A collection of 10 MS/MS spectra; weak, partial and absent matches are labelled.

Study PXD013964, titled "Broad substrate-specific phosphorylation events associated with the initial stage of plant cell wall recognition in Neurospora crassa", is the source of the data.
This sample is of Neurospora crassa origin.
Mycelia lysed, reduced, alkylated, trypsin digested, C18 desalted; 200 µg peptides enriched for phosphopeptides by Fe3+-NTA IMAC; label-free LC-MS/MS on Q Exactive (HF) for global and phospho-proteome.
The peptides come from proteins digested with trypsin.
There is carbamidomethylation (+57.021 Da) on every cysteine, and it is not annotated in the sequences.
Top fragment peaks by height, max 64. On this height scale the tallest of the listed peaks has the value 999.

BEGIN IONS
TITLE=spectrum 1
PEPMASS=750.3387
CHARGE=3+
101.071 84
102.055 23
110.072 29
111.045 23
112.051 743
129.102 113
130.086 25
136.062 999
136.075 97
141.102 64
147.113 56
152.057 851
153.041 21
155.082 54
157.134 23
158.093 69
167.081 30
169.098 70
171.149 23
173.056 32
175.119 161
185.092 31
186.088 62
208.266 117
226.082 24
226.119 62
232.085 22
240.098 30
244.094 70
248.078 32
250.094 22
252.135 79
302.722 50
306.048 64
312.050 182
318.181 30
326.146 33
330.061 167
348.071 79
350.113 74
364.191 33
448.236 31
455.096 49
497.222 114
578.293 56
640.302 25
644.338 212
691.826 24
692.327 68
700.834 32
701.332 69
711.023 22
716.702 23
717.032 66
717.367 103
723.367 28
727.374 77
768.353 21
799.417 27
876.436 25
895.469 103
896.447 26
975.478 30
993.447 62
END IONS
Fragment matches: Imm-Q at 101.071, Imm-E at 102.055, y1-H2O at 129.102, y1-NH3 at 130.086, y1 at 147.113, a2 at 157.134, y3 at 318.181, y8-H3PO4^2 at 364.191, y10-H3PO4^2 at 448.236, y10^2 at 497.222, y7 at 644.338, y8-H3PO4 at 727.374, b8-H2O at 768.353, y10-H3PO4 at 895.469, y10 at 993.447
Proposed sequence: LAQADGETAGDQVPAT(+79.97)PSAANGK, 60%
Observed mass: 2247.994 Da

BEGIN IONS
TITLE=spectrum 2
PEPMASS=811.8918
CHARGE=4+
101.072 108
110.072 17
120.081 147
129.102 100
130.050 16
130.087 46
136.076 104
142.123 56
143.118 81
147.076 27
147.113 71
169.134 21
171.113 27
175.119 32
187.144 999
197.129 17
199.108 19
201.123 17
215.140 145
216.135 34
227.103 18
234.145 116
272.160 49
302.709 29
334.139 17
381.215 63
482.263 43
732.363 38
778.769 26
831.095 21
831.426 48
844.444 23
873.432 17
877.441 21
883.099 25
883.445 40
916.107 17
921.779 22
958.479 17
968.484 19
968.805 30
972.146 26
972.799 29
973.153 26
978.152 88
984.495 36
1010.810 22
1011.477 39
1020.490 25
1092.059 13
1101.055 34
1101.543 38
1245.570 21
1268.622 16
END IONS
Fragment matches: Imm-F at 120.081, y1-H2O at 129.102, y1-NH3 at 130.087, Imm-Y at 136.076, internal-IG-CO at 143.118, y1 at 147.113, internal-IG at 171.113, a2 at 187.144, b2-H2O at 197.129, internal-PE-CO at 199.108, b2 at 215.140, y2-H2O at 216.135, internal-PE at 227.103, y2 at 234.145, b3 at 272.160, y3 at 381.215, y4 at 482.263, y6 at 732.363, y22^3 at 831.095, y22^3+i at 831.426, b25^3 at 921.779, y27^3 at 1010.810, y18-H2O^2 at 1011.477, y18^2 at 1020.490, y11 at 1245.570
Proposed sequence: TIGLDSS(+79.97)PVRVPSRVPEEPETADSYTFSK, 60%; TIGLDS(+79.97)SPVRVPSRVPEEPETADSYTFSK, 20%; TIGLDSSPVRVPS(+79.97)RVPEEPETADSYTFSK, 5%
Same sequence; the site is what is uncertain.
Observed mass: 3243.538 Da

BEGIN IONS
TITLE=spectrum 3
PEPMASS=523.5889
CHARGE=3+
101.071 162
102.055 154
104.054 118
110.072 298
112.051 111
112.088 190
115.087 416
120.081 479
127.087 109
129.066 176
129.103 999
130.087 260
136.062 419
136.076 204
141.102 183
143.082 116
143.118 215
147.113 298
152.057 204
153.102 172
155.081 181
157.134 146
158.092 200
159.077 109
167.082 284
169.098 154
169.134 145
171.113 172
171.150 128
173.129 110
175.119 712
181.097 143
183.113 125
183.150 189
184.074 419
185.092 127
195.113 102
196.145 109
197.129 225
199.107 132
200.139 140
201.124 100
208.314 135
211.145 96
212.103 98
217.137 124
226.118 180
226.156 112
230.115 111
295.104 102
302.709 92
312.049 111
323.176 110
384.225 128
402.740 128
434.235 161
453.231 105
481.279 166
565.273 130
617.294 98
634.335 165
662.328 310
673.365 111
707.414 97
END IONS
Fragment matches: a1 at 101.071, Imm-M at 104.054, Imm-R-NH3 at 112.088, y1-NH3 at 158.092, y1 at 175.119, y4 at 434.235, y5 at 565.273, y6 at 662.328
Proposed sequence: QIAKTPST(+79.97)PMTASR, 40%; QIAKT(+79.97)PSTPMTASR, 30%; QIAKTPS(+79.97)TPMTASR, 20%
Same sequence; the site is what is uncertain.
Observed mass: 1567.745 Da

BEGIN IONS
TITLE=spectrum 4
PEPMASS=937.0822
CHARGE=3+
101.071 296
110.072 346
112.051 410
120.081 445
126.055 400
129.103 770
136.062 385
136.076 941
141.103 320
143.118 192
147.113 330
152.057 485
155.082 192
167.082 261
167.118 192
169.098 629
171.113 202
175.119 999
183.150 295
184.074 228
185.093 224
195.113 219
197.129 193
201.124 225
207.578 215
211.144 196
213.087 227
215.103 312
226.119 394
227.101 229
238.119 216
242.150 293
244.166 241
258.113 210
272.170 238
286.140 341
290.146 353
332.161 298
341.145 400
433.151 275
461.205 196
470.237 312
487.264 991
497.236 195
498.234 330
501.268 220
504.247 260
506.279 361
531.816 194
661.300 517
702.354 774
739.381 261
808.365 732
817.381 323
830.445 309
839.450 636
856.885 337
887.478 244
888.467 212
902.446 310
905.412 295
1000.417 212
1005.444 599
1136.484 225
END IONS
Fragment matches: Imm-Q at 101.071, Imm-Y at 136.076, y1 at 175.119, b2 at 242.150, internal-DGL at 286.140, internal-PAY at 332.161, internal-PS(+79.97)PA at 433.151, y4-NH3 at 470.237, y4 at 487.264, internal-PPPPD at 504.247, y6 at 702.354, b7-H3PO4 at 739.381, y15^2 at 808.365, y7 at 817.381, y16^2 at 856.885, b8-H3PO4 at 902.446, y17^2 at 905.412, b8 at 1000.417, y9 at 1005.444, y10 at 1136.484
Proposed sequence: LQPS(+79.97)PAYYPPPPDGLMGMDSQPSQR, 90%
Precursor error: -1.5 ppm
Intensity explained: 40%
Observed mass: 2808.225 Da

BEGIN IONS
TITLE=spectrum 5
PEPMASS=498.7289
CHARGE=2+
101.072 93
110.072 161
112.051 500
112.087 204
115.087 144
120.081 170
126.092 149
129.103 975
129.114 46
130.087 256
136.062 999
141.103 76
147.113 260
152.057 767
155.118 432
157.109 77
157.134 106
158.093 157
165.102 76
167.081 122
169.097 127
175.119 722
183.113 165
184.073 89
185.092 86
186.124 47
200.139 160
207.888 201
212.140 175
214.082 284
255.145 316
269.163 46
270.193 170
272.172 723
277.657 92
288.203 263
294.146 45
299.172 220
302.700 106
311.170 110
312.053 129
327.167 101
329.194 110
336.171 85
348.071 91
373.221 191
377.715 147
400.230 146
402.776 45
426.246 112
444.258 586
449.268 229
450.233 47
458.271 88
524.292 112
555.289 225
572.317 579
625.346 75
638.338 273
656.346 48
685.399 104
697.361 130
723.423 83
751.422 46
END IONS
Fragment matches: Imm-Q at 101.072, Imm-R-NH3 at 112.087, Imm-R at 129.114, y1-H2O at 157.109, y1-NH3 at 158.093, y1 at 175.119, b3-H3PO4 at 214.082, y2-NH3 at 255.145, y2 at 272.172, y5-H2O^2 at 277.657, b4-H3PO4 at 327.167, y3 at 373.221, y7-H3PO4^2 at 377.715, y4-H2O at 426.246, y4 at 444.258, y5-NH3 at 555.289, y5 at 572.317, y6 at 685.399
Proposed sequence: SGS(+79.97)LQATPR, 95%
Precursor error: -0.5 ppm
Intensity explained: 35%
Observed mass: 995.443 Da

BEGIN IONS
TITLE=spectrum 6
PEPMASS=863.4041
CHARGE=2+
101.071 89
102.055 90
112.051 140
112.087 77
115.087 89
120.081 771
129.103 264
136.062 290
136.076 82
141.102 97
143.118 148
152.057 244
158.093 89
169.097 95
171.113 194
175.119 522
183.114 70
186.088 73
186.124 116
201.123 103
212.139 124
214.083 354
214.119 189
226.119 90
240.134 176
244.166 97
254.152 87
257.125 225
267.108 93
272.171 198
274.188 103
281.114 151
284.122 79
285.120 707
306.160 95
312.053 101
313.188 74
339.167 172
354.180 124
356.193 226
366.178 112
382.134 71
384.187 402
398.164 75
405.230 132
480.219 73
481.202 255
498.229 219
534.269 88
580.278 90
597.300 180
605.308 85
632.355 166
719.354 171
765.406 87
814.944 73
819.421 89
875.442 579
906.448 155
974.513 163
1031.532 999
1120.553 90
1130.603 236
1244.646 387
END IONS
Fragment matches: Imm-E at 102.055, Imm-R-NH3 at 112.087, internal-AV-CO at 143.118, y1-NH3 at 158.093, internal-AV at 171.113, y1 at 175.119, internal-NA at 186.088, internal-VN-CO at 186.124, b3-H3PO4 at 214.083, internal-VN at 214.119, b4-H3PO4 at 285.120, y2 at 306.160, internal-VNV at 313.188, b5-H3PO4 at 384.187, y3 at 405.230, b6-H3PO4 at 498.229, y4 at 534.269, b7-H3PO4 at 597.300, y5 at 605.308, y6 at 719.354, y8 at 875.442, y9 at 974.513, y10 at 1031.532, y11 at 1130.603, y12 at 1244.646
Proposed sequence: SGS(+79.97)AVNVGVGVNAEVMR, 75%; S(+79.97)GSAVNVGVGVNAEVMR, 20%
Same sequence; the site is what is uncertain.
Observed mass: 1724.794 Da

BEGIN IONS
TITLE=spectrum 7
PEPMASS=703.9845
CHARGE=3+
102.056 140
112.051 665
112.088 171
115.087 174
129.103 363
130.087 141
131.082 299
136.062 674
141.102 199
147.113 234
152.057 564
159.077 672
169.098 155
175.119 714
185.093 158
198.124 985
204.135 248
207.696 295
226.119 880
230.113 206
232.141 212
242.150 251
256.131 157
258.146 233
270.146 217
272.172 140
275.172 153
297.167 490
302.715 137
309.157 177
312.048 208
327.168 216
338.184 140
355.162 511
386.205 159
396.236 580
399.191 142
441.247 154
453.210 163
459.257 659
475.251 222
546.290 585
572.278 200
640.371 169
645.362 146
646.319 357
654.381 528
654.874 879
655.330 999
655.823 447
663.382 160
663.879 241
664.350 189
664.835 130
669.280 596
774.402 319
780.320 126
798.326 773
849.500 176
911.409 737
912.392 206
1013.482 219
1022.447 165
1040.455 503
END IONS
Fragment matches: Imm-E at 102.056, y1-H2O at 129.103, y1-NH3 at 130.087, a2 at 131.082, y1 at 147.113, b2 at 159.077, b3 at 230.113, y2-NH3 at 258.146, y2 at 275.172, b4-H2O at 309.157, b4 at 327.168, y3-H2O at 386.205, y4 at 475.251, y5 at 546.290, y7 at 774.402
Proposed sequence: SAAPQTQS(+79.97)QDEIDLAAEQK, 70%; SAAPQT(+79.97)QSQDEIDLAAEQK, 20%
Same sequence; the site is what is uncertain.
Observed mass: 2108.932 Da

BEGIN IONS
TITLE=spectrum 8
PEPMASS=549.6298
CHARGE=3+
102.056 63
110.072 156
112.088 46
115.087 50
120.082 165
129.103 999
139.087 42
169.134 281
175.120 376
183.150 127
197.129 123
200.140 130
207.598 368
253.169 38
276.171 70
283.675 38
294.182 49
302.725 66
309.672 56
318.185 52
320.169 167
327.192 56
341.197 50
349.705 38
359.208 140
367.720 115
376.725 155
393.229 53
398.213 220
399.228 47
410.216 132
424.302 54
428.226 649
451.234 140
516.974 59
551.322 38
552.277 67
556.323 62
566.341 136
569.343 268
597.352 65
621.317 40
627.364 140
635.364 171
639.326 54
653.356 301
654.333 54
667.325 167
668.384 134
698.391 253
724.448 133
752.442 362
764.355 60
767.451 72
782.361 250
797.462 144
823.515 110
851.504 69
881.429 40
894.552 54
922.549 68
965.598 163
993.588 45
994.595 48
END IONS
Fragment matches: Imm-R-NH3 at 112.088, y1 at 175.120, b2-NH3 at 253.169, b5^2 at 283.675, b6-H2O^2 at 318.185, b6^2 at 327.192, y7-H3PO4^2 at 349.705, b7-H2O^2 at 367.720, b7^2 at 376.725, y4-H3PO4 at 428.226, prec-H3PO4^3 at 516.974, y5-H3PO4 at 556.323, b5 at 566.341, y6-H3PO4 at 627.364, b6-H2O at 635.364, y7-H3PO4 at 698.391, a7 at 724.448, b7 at 752.442, y8-H3PO4 at 797.462, a8 at 823.515, b8 at 851.504, a9 at 894.552, b9 at 922.549, a10 at 965.598, b10 at 993.588, b10+i at 994.595
Proposed sequence: IRAPQSVVAAKPS(+79.97)SR, 50%; IRAPQSVVAAKPSS(+79.97)R, 45%
Same sequence; the site is what is uncertain.
Observed mass: 1645.868 Da

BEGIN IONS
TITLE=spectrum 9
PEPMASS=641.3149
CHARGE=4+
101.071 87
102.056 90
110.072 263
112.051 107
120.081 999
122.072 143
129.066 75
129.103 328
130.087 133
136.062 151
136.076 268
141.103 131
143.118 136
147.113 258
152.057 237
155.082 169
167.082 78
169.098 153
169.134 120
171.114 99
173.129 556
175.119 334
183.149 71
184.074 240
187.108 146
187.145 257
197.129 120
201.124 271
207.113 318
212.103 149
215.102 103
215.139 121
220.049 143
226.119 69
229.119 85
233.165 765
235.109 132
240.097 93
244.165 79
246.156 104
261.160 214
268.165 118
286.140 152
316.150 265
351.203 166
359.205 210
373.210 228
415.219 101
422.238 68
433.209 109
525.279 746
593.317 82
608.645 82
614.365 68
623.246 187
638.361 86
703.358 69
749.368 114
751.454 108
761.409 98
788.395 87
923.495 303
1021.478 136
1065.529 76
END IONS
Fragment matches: Imm-E at 102.056, y1-H2O at 129.103, y1-NH3 at 130.087, y1 at 147.113, a2 at 173.129, y3^2 at 187.108, b2 at 201.124, b3 at 316.150, y3 at 373.210, b4 at 415.219, y15-H3PO4^2 at 749.368, y7 at 788.395
Proposed sequence: SLDVIPGLTAPNST(+79.97)AGSISGRDPEK, 30%; SLDVIPGLTAPNS(+79.97)TAGSISGRDPEK, 25%; SLDVIPGLTAPNSTAGS(+79.97)ISGRDPEK, 25%
Same sequence; the site is what is uncertain.
Observed mass: 2561.230 Da

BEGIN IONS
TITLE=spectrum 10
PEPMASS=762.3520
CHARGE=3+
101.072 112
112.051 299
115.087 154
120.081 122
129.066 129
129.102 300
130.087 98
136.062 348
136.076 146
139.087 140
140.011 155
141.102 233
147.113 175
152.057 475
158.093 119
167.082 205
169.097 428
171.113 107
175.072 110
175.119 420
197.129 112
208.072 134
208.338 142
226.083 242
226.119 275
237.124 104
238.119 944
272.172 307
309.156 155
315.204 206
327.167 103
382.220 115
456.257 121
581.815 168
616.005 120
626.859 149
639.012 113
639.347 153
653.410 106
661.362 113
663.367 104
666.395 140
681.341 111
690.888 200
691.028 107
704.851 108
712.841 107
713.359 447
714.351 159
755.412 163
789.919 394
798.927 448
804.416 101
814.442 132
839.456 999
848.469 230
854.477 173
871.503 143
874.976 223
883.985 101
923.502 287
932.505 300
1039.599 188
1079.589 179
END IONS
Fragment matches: Imm-Q at 101.072, y1-NH3 at 158.093, b2 at 175.072, y1 at 175.119, internal-GRPA at 382.220, y12^2 at 626.859, y6 at 661.362, y13^2 at 690.888, y14^2 at 755.412, y15-H3PO4^2 at 789.919, y16-H3PO4^2 at 839.456, y8-NH3 at 854.477, y8 at 871.503, y17-H3PO4^2 at 874.976, y18-H3PO4^2 at 923.502, y10 at 1039.599
Proposed sequence: SSS(+79.97)PAVS(+79.97)EQGRPAPINTTLGR, 75%; S(+79.97)SS(+79.97)PAVSEQGRPAPINTTLGR, 10%; SS(+79.97)S(+79.97)PAVSEQGRPAPINTTLGR, 10%
Same sequence; the site is what is uncertain.
Observed mass: 2284.034 Da